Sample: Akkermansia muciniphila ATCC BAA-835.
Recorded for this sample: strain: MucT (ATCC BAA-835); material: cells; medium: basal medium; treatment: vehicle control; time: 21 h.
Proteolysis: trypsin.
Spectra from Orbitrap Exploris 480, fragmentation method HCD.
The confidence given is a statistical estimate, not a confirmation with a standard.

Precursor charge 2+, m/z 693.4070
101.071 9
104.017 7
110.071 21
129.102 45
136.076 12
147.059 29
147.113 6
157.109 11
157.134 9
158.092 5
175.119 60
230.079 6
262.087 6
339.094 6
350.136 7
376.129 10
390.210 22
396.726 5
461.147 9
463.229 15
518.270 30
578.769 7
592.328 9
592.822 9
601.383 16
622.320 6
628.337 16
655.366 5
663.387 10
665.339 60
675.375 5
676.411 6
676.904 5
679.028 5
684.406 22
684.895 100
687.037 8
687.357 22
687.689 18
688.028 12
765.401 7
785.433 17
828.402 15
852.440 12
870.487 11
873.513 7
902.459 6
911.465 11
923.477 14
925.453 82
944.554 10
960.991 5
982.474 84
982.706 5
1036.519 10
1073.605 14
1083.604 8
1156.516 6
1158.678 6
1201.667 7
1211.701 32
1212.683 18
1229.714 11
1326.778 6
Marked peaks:
y1 175.119
y5 601.383
y10 1158.678
y11 1229.714
b7 785.433
b10 1083.604
b11 1211.701
y1-H2O 157.109
y1-NH3 158.092
y11-NH3 1212.683
p-H2O^2 684.406
p-NH3^2 684.895
immonium Q 101.071
Proposed sequence: RACIVLEQGLKR, probable
Modifications: none
Theoretical neutral mass: 1384.7973 Da
Mass error: +1.6 ppm
Cleavages seen: 5 of 11
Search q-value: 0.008
Species: Akkermansia muciniphila
Precursor neutral mass: 1384.799 Da